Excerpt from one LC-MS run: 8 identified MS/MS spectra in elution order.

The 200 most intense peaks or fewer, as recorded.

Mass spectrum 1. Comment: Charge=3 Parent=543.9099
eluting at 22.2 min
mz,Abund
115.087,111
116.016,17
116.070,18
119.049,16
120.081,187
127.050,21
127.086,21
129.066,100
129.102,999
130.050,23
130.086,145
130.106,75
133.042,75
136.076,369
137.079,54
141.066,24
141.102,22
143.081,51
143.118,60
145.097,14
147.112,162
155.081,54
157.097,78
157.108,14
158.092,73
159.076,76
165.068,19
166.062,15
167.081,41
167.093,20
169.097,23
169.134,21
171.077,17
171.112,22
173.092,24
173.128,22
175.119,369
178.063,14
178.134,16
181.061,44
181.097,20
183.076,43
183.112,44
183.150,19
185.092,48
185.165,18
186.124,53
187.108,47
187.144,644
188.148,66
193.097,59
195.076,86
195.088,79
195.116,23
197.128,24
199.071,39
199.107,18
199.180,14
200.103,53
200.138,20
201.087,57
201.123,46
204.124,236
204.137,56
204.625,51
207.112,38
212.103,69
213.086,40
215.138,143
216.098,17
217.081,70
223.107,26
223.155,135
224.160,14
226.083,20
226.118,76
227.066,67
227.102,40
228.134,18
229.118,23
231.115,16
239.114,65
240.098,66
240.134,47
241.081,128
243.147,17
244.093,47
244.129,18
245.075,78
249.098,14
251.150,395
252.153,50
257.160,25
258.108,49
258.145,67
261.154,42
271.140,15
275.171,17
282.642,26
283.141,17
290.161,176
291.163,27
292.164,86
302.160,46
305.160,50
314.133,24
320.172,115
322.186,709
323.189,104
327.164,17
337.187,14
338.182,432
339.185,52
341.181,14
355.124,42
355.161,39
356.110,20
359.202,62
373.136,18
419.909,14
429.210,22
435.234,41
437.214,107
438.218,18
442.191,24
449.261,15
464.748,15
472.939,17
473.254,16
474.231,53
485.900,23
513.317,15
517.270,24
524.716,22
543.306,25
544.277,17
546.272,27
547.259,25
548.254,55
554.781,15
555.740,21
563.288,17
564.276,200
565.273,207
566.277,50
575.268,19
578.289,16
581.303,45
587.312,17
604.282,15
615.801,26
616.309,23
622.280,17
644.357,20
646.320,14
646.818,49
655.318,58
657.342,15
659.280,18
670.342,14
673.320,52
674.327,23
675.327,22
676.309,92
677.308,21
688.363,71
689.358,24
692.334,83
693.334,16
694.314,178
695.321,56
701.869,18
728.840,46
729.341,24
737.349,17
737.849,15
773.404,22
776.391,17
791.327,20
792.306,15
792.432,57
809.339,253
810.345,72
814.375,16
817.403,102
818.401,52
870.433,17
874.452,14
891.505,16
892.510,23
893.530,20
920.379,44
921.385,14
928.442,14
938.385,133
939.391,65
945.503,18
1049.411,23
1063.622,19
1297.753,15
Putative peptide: HLSPEQEDEQDFR, 0.99
Explained intensity: 37%; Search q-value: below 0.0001; Organism: Phaeodactylum tricornutum
Fragment ions:
  120.081 F immonium
  157.108 y1-H2O
  158.092 y1-NH3
  175.119 y1
  223.155 a2
  224.160 a2 isotope
  251.150 b2
  252.153 b2 isotope
  282.642 b5 2+
  283.141 b5 2+ isotope
  305.160 y2-NH3
  314.133 int. SPE
  320.172 b3-H2O
  322.186 y2
  323.189 y2 isotope
  338.182 b3
  339.185 b3 isotope
  355.124 int. QED-H2O
  355.161 int. PEQ
  373.136 int. QED
  435.234 b4
  437.214 y3
  438.218 y3 isotope
  442.191 int. SPEQ
  524.716 b9-NH3 2+
  546.272 b5-H2O
  547.259 y4-H2O
  564.276 b5
  565.273 y4
  566.277 y4 isotope
  676.309 y5-H2O
  677.308 y5-H2O isotope
  692.334 b6
  693.334 b6 isotope
  694.314 y5
  695.321 y5 isotope
  791.327 y6-H2O
  809.339 y6
  810.345 y6 isotope
  920.379 y7-H2O
  921.385 y7-H2O isotope
  938.385 y7
  939.391 y7 isotope
  1049.411 y8-NH3

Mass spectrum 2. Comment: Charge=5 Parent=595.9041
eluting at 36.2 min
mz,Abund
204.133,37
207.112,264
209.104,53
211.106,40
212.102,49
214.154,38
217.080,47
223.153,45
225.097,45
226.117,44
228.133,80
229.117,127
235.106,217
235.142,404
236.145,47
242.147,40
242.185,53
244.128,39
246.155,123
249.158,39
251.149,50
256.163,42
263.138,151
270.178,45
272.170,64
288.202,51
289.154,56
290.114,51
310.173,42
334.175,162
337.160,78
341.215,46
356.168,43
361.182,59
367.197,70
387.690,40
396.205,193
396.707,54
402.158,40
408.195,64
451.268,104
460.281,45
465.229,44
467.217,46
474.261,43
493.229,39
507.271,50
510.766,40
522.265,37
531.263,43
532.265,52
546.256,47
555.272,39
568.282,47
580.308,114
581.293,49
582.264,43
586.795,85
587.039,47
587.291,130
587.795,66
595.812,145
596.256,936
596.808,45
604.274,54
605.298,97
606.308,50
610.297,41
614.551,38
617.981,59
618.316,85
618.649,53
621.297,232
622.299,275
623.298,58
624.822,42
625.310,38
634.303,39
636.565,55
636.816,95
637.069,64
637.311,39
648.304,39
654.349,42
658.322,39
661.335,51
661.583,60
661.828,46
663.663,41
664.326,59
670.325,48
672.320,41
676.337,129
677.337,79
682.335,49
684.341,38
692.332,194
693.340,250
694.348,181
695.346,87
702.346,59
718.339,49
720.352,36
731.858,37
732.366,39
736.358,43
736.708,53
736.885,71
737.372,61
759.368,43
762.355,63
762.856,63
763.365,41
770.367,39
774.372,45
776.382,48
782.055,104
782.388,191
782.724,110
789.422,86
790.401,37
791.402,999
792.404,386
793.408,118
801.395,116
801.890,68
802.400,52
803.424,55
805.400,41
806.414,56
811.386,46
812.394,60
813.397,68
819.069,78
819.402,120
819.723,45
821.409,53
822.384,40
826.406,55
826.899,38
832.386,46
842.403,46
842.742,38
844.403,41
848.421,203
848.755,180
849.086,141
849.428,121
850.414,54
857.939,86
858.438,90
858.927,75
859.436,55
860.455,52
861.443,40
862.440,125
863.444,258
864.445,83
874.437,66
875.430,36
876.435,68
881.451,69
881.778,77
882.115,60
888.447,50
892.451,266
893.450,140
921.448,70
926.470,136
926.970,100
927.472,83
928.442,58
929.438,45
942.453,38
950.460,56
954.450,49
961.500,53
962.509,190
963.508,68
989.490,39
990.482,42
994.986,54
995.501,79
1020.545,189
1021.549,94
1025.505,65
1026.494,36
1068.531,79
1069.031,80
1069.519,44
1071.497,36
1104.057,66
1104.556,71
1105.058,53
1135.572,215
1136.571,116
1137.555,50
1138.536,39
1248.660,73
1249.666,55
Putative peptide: VAYVAQHAFHHIESHLDKTPNEYIR, 0.98
Explained intensity: 37%; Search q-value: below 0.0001; Organism: Phaeodactylum tricornutum
Fragment ions:
  288.202 y2
  334.175 b3
  337.160 int. AQH
  356.168 int. HAF
  387.690 y6-NH3 2+
  396.205 y6 2+
  396.707 y6 2+ isotope
  408.195 int. AQHA
  451.268 y3
  493.229 int. HAFH
  580.308 y4
  617.981 y15 3+
  618.316 y15 3+ isotope
  618.649 y15 3+ 2nd isotope
  663.663 y16 3+
  676.337 y5-H2O
  677.337 y5-H2O isotope
  774.372 y6-NH3
  782.055 y19 3+
  782.388 y19 3+ isotope
  782.724 y19 3+ 2nd isotope
  791.402 y6
  792.404 y6 isotope
  793.408 y6 2nd isotope
  801.395 y13 2+
  801.890 y13 2+ isotope
  848.421 y21 3+
  848.755 y21 3+ isotope
  849.086 y21 3+ 2nd isotope
  849.428 y21 3+ 3rd isotope
  857.939 y14 2+
  858.438 y14 2+ isotope
  874.437 y7-H2O
  881.451 y22 3+
  881.778 y22 3+ isotope
  882.115 y22 3+ 2nd isotope
  892.451 y7
  893.450 y7 isotope
  926.470 y15 2+
  926.970 y15 2+ isotope
  927.472 y15 2+ 2nd isotope
  1020.545 y8
  1021.549 y8 isotope
  1068.531 y17 2+
  1069.031 y17 2+ isotope
  1104.057 y18 2+
  1104.556 y18 2+ isotope
  1105.058 y18 2+ 2nd isotope
  1135.572 y9
  1136.571 y9 isotope
  1248.660 y10
  1249.666 y10 isotope

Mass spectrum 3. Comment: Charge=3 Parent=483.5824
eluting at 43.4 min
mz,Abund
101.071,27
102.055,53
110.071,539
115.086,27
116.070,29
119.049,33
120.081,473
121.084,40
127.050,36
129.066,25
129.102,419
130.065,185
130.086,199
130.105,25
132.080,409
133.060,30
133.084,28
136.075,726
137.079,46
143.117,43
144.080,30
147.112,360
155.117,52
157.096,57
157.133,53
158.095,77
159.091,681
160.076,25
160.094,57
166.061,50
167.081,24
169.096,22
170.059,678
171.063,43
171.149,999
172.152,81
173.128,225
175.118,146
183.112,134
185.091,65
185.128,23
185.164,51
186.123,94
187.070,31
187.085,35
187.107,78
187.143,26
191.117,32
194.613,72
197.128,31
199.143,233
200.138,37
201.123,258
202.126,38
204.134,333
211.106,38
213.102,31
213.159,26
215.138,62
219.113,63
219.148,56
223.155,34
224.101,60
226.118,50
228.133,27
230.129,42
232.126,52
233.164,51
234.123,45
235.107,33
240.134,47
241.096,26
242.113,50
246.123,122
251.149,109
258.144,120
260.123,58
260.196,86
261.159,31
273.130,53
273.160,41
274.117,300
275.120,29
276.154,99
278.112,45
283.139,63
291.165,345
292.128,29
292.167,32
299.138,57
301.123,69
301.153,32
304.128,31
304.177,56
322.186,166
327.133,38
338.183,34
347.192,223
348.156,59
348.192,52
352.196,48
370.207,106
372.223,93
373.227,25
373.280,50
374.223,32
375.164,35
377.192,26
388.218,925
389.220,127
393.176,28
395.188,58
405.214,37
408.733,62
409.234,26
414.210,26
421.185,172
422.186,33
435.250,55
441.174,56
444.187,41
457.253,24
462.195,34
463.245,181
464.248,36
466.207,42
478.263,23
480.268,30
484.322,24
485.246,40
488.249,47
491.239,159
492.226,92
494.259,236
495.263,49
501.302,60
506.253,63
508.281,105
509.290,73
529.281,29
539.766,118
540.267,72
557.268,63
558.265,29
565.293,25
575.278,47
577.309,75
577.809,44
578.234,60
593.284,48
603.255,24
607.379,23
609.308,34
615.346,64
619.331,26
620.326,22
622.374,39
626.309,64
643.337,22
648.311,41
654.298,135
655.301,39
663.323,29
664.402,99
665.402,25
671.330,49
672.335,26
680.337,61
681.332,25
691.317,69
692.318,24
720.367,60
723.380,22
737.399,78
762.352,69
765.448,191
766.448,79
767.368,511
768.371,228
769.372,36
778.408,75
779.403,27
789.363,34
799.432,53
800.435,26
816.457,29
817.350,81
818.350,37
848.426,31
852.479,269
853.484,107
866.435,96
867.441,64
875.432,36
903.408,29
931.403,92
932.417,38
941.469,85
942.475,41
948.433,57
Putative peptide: WALHYYNIPSGK, 0.99
Explained intensity: 34%; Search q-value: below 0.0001; Organism: Phaeodactylum tricornutum
Fragment ions:
  110.071 H immonium
  129.102 y1-H2O
  130.086 y1-NH3
  130.105 y1-H2O isotope
  136.075 Y immonium
  137.079 Y immonium isotope
  147.112 y1
  159.091 W immonium
  160.094 W immonium isotope
  186.123 y2-H2O
  187.107 y2-NH3
  194.613 y4 2+
  204.134 y2
  224.101 int. PSG-H2O
  230.129 a2
  242.113 int. PSG
  291.165 y3
  292.167 y3 isotope
  322.186 int. ALH
  370.207 y4-H2O
  388.218 y4
  389.220 y4 isotope
  414.210 int. LHY
  441.174 int. YYN
  466.207 b7-NH3 2+
  485.246 int. ALHY
  488.249 int. YNIP
  501.302 y5
  539.766 y9 2+
  540.267 y9 2+ isotope
  578.234 int. HYYN
  615.346 y6
  643.337 a5
  671.330 b5
  672.335 b5 isotope
  778.408 y7
  931.403 b7-NH3
  941.469 y8
  942.475 y8 isotope
  948.433 b7

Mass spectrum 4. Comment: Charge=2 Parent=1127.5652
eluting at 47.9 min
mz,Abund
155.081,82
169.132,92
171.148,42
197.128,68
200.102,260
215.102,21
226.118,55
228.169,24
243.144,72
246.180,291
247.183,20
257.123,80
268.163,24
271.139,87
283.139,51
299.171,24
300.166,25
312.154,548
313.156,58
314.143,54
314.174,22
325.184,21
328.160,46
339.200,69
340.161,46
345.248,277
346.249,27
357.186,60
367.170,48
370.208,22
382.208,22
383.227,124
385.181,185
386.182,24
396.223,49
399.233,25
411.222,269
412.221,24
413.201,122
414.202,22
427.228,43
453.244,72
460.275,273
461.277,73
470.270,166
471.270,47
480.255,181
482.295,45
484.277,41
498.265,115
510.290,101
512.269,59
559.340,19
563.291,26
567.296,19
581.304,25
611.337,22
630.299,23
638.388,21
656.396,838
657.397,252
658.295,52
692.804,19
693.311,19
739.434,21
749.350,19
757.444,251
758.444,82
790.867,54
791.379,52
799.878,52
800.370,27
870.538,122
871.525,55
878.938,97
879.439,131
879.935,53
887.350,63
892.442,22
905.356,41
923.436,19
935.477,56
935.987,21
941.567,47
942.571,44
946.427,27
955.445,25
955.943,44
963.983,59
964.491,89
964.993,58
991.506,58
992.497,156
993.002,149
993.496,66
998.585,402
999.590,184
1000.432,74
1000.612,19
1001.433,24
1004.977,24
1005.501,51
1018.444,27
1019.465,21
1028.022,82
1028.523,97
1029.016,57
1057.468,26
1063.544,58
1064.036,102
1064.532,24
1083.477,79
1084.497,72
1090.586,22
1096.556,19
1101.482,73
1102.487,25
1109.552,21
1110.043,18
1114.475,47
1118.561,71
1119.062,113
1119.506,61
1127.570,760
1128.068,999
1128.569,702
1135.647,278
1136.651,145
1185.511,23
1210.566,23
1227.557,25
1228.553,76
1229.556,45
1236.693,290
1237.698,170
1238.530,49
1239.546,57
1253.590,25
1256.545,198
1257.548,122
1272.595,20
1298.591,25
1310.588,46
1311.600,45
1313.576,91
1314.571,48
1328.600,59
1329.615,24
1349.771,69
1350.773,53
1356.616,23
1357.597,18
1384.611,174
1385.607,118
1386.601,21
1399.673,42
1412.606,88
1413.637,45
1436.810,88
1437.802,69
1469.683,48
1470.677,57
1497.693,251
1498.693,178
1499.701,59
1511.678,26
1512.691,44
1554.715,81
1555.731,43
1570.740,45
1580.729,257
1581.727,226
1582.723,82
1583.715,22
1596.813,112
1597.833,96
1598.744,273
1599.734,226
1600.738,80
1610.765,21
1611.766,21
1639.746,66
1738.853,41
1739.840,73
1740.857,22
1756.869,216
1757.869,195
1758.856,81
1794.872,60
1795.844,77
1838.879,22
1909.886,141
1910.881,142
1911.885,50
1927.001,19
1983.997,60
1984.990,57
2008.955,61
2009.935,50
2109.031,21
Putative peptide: GAAAGGIC[Carbamidomethyl]C[Carbamidomethyl]SITHGALTPVDVVK, 0.99
Explained intensity: 85%; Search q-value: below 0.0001; Organism: Phaeodactylum tricornutum
Fragment ions:
  169.132 int. PV-CO
  197.128 int. PV
  200.102 b3
  215.102 int. VD
  228.169 y2-H2O
  243.144 a4
  246.180 y2
  247.183 y2 isotope
  257.123 int. AAGG
  271.139 b4
  299.171 int. AGGI
  300.166 a5
  312.154 int. PVD
  313.156 int. PVD isotope
  328.160 b5
  345.248 y3
  346.249 y3 isotope
  357.186 a6
  367.170 b6-H2O
  383.227 int. ALTP
  385.181 b6
  386.182 b6 isotope
  411.222 int. PVDV
  412.221 int. PVDV isotope
  413.201 int. TPVD
  414.202 int. TPVD isotope
  460.275 y4
  461.277 y4 isotope
  470.270 a7
  471.270 a7 isotope
  480.255 b7-H2O
  498.265 b7
  510.290 int. PVDVV
  559.340 y5
  630.299 a8
  638.388 y6-H2O
  656.396 y6
  657.397 y6 isotope
  658.295 b8
  692.804 b15 2+
  693.311 b15 2+ isotope
  739.434 y7-H2O
  749.350 b16 2+
  757.444 y7
  758.444 y7 isotope
  790.867 b17-H2O 2+
  799.878 b17 2+
  870.538 y8
  878.938 y16 2+
  879.439 y16 2+ isotope
  879.935 y16 2+ 2nd isotope
  887.350 b10-H2O
  905.356 b10
  935.477 y17 2+
  941.567 y9
  942.571 y9 isotope
  946.427 b20-H2O 2+
  955.445 b20 2+
  955.943 b20 2+ isotope
  963.983 y18 2+
  964.491 y18 2+ isotope
  964.993 y18 2+ 2nd isotope
  992.497 y19 2+
  993.002 y19 2+ isotope
  993.496 y19 2+ 2nd isotope
  998.585 y10
  999.590 y10 isotope
  1000.432 b11-H2O
  1001.433 b11-H2O isotope
  1004.977 b21 2+
  1018.444 b11
  1028.022 y20 2+
  1028.523 y20 2+ isotope
  1029.016 y20 2+ 2nd isotope
  1063.544 y21 2+
  1064.036 y21 2+ isotope
  1064.532 y21 2+ 2nd isotope
  1101.482 b12-H2O
  1102.487 b12-H2O isotope
  1118.561 p-H2O 2+
  1119.062 p-NH3 2+
  1119.506 b12
  1127.570 p 2+
  1128.068 p 2+ isotope
  1128.569 p 2+ 2nd isotope
  1135.647 y11
  1136.651 y11 isotope
  1228.553 a13
  1229.556 a13 isotope
  1236.693 y12
  1237.698 y12 isotope
  1238.530 b13-H2O
  1256.545 b13
  1257.548 b13 isotope
  1313.576 b14
  1314.571 b14 isotope
  1349.771 y13
  1350.773 y13 isotope
  1356.616 a15
  1384.611 b15
  1385.607 b15 isotope
  1386.601 b15 2nd isotope
  1436.810 y14
  1437.802 y14 isotope
  1497.693 b16
  1498.693 b16 isotope
  1499.701 b16 2nd isotope
  1570.740 a17
  1580.729 b17-H2O
  1581.727 b17-H2O isotope
  1582.723 b17-H2O 2nd isotope
  1583.715 b17-H2O 3rd isotope
  1596.813 y15
  1598.744 b17
  1599.734 b17 isotope
  1600.738 b17 2nd isotope
  1738.853 y16-H2O
  1739.840 y16-NH3
  1740.857 y16-NH3 isotope
  1756.869 y16
  1757.869 y16 isotope
  1794.872 b19
  1909.886 b20
  1910.881 b20 isotope
  1911.885 b20 2nd isotope
  1927.001 y18
  1983.997 y19
  1984.990 y19 isotope
  2008.955 b21
  2109.031 y21-NH3

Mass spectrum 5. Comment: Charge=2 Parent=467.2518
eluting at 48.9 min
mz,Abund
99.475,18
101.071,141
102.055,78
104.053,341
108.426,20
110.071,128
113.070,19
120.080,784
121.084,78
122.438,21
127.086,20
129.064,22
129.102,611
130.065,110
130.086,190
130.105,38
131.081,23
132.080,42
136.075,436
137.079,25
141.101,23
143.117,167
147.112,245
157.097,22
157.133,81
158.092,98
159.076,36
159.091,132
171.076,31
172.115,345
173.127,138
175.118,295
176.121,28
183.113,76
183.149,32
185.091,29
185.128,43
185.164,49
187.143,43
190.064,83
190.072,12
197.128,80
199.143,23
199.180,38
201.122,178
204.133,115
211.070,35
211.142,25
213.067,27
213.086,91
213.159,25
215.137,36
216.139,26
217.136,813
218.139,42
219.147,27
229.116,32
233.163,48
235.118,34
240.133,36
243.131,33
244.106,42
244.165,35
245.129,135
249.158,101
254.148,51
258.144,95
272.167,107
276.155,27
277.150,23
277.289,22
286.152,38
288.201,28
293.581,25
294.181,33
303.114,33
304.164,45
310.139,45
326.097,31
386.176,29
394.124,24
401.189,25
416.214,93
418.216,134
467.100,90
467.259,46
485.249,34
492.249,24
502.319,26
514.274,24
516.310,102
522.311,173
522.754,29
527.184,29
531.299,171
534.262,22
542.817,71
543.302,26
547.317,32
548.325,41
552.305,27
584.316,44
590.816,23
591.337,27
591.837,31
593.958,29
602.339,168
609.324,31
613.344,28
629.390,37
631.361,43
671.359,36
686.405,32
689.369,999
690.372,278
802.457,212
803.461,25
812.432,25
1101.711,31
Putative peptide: MLSALGWR, 0.99
Explained intensity: 36%; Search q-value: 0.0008; Organism: Phaeodactylum tricornutum
Fragment ions:
  104.053 M immonium
  158.092 y1-NH3
  159.091 W immonium
  175.118 y1
  176.121 y1 isotope
  217.136 a2
  218.139 a2 isotope
  245.129 b2
  304.164 a3
  401.189 y3-NH3
  418.216 y3
  514.274 y4-NH3
  531.299 y4
  602.339 y5
  671.359 y6-H2O
  689.369 y6
  690.372 y6 isotope
  802.457 y7
  803.461 y7 isotope

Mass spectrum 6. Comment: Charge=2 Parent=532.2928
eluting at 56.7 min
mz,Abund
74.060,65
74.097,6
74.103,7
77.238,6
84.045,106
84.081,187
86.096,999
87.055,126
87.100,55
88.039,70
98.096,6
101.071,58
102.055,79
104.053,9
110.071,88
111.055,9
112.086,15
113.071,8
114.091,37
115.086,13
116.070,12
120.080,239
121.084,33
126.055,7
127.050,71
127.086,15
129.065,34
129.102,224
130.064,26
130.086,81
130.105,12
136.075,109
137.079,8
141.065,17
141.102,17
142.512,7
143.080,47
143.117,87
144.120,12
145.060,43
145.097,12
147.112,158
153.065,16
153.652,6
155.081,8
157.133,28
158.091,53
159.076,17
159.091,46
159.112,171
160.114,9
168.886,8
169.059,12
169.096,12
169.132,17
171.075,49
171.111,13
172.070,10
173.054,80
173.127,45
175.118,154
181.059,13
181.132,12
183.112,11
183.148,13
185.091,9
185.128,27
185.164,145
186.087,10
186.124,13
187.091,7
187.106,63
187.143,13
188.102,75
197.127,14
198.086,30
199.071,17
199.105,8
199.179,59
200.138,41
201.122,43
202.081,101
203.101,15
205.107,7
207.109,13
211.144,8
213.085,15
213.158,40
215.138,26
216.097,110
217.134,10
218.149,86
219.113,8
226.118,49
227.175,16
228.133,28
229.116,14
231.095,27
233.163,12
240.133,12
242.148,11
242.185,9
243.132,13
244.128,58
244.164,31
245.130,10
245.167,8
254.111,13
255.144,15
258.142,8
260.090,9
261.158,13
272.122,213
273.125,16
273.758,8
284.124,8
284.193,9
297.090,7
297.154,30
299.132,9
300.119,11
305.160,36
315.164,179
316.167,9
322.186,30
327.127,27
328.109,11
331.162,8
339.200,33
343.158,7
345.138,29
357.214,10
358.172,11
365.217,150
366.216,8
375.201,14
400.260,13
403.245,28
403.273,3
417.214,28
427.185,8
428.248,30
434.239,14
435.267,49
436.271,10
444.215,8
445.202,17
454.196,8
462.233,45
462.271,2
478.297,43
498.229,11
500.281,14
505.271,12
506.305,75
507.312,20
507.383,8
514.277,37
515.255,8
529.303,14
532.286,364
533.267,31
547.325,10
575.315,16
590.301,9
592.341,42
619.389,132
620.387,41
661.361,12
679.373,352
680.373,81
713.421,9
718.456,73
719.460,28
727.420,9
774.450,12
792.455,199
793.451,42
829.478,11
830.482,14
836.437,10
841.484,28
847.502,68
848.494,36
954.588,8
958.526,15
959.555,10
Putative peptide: GDVISNLFAK, 0.99
Explained intensity: 52%; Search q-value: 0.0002; Organism: Phaeodactylum tricornutum
Fragment ions:
  84.081 K-NH3 immonium
  86.096 L/I immonium
  87.055 N immonium
  87.100 L/I immonium isotope
  88.039 D immonium
  120.080 F immonium
  121.084 F immonium isotope
  129.102 y1-H2O
  130.086 y1-NH3
  130.105 y1-H2O isotope
  145.060 a2
  147.112 y1
  173.054 b2
  200.138 y2-H2O
  201.122 y2-NH3
  218.149 y2
  244.128 a3
  245.130 a3 isotope
  254.111 b3-H2O
  272.122 b3
  273.125 b3 isotope
  297.154 int. ISN-H2O
  315.164 int. ISN
  316.167 int. ISN isotope
  365.217 y3
  375.201 int. NLF
  428.248 int. ISNL
  462.233 int. SNLF
  478.297 y4
  532.286 p 2+
  575.315 y5-NH3
  592.341 y5
  661.361 y6-H2O
  679.373 y6
  680.373 y6 isotope
  774.450 y7-H2O
  792.455 y7

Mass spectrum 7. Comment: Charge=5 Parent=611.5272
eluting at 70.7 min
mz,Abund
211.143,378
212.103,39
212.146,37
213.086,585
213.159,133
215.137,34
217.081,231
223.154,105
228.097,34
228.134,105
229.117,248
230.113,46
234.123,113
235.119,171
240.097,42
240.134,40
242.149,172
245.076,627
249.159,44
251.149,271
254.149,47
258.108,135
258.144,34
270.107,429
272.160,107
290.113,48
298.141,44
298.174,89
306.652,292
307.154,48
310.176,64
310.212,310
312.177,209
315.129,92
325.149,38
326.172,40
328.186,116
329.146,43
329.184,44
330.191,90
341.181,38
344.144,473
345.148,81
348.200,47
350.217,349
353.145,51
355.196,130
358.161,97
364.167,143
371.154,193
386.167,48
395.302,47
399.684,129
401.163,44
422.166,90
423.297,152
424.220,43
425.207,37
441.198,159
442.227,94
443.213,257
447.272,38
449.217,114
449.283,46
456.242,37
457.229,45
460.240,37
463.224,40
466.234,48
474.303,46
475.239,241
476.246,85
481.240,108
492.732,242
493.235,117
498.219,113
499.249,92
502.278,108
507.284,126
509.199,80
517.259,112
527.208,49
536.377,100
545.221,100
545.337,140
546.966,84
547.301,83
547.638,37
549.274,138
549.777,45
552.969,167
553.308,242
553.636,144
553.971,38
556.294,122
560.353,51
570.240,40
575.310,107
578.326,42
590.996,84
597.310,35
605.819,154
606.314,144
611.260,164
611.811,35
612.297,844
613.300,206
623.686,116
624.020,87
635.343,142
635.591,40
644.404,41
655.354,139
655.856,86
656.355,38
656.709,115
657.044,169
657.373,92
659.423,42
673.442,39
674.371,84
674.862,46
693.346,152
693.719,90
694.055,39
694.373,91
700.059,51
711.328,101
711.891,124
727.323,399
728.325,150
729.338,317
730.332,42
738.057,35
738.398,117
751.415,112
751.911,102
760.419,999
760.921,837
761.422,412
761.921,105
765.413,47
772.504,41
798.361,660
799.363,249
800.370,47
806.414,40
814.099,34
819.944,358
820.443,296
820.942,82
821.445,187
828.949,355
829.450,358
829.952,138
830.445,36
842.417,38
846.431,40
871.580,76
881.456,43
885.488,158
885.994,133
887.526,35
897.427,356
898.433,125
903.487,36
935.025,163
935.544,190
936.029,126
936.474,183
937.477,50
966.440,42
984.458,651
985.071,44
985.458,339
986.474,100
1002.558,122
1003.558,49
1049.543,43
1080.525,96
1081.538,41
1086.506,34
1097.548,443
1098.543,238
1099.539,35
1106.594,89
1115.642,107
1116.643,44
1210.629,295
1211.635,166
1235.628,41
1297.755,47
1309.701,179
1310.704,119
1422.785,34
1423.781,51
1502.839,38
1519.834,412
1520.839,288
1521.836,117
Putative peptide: ALSSTGPDIDEVVIHPLVLLSVADHYHR, 0.99
Explained intensity: 73%; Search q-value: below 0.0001; Organism: Phaeodactylum tricornutum
Fragment ions:
  211.143 int. PL
  212.146 int. PL isotope
  213.086 int. PD
  213.159 int. VI
  217.081 int. DE-CO
  223.154 int. IH-CO
  229.117 int. DI
  235.119 int. HP
  240.134 int. SVA-H2O
  245.076 int. DE
  251.149 int. IH
  254.149 b3-H2O
  258.144 int. SVA
  270.107 int. GPD
  272.160 b3
  298.141 y4-NH3 2+
  306.652 y4 2+
  307.154 y4 2+ isotope
  310.176 int. EVV-H2O
  310.212 int. PLV
  312.177 y2
  326.172 int. PDI
  328.186 int. EVV
  341.181 b4-H2O
  344.144 int. DID
  345.148 int. DID isotope
  348.200 int. IHP
  350.217 int. VIH
  358.161 int. IDE
  364.167 y5 2+
  371.154 int. TGPD
  399.684 y6 2+
  423.297 int. PLVL
  441.198 int. PDID
  442.227 b5-H2O
  443.213 int. DEVV
  447.272 int. VIHP
  449.217 y7 2+
  449.283 int. VVIH
  457.229 y3-H2O
  460.240 b5
  475.239 y3
  476.246 y3 isotope
  492.732 y8 2+
  493.235 y8 2+ isotope
  499.249 b6-H2O
  507.284 y13 3+
  517.259 b6
  536.377 int. PLVLL
  549.274 y9 2+
  549.777 y9 2+ isotope
  552.969 y14 3+
  553.308 y14 3+ isotope
  570.240 int. PDIDE
  597.310 y10-NH3 2+
  605.819 y10 2+
  623.686 y16 3+
  624.020 y16 3+ isotope
  655.354 y11 2+
  655.856 y11 2+ isotope
  656.355 y11 2+ 2nd isotope
  656.709 y17 3+
  657.044 y17 3+ isotope
  657.373 y17 3+ 2nd isotope
  711.328 b8-H2O
  711.891 y12 2+
  727.323 y5
  728.325 y5 isotope
  729.338 b8
  738.057 y19 3+
  751.415 y13-H2O 2+
  751.911 y13-H2O 2+ isotope
  760.419 y13 2+
  760.921 y13 2+ isotope
  761.422 y13 2+ 2nd isotope
  761.921 y13 2+ 3rd isotope
  798.361 y6
  799.363 y6 isotope
  800.370 y6 2nd isotope
  814.099 y21 3+
  819.944 y14-H2O 2+
  820.443 y14-H2O 2+ isotope
  820.942 y14-H2O 2+ 2nd isotope
  828.949 y14 2+
  829.450 y14 2+ isotope
  829.952 y14 2+ 2nd isotope
  842.417 b9
  885.488 y15 2+
  885.994 y15 2+ isotope
  897.427 y7
  898.433 y7 isotope
  935.025 y16 2+
  966.440 y8-H2O
  984.458 y8
  985.458 y8 isotope
  1080.525 y9-NH3
  1097.548 y9
  1098.543 y9 isotope
  1099.539 y9 2nd isotope
  1106.594 y19 2+
  1210.629 y10
  1211.635 y10 isotope
  1309.701 y11
  1310.704 y11 isotope
  1422.785 y12
  1423.781 y12 isotope
  1519.834 y13
  1520.839 y13 isotope
  1521.836 y13 2nd isotope

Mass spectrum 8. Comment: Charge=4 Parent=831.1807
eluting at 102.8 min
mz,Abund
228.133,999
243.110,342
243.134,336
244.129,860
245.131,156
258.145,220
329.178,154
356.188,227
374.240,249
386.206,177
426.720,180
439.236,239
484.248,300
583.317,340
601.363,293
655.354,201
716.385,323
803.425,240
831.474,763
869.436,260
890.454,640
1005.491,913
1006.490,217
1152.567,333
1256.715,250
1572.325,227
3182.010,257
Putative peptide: VQAGQVGQTVVQNLQTILEYFDSSDVQNLK, 0.90
Explained intensity: 64%; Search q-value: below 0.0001; Organism: Phaeodactylum tricornutum
Fragment ions:
  228.133 b2
  243.110 int. QN
  243.134 y4-NH3 2+
  329.178 int. QTV
  356.188 b4
  374.240 y3
  484.248 b5
  583.317 b6
  601.363 y5
  716.385 y6
  803.425 y7
  869.436 b9
  890.454 y8
  1005.491 y9
  1006.490 y9 isotope
  1152.567 y10

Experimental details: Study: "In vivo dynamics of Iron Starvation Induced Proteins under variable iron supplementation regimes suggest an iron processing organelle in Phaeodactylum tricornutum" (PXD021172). Organism: Phaeodactylum tricornutum. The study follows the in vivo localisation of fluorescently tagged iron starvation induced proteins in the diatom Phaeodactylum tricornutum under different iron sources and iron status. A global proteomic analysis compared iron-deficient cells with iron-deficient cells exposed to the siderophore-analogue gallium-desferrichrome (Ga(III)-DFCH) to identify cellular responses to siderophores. Cells grown in Mf medium, then 3 days iron-deficient ± 1 µM Ga(III)-DFCH; sonication with digitonin, acetone precipitation, trypsin digestion, ZipTip desalting; nanoLC C18 50 cm, 2 h gradient, Q Exactive Plus, HCD Top20 DDA. Conditions of this sample: material: cells. Protein cleavage by trypsin. Data acquired on Q Exactive Plus.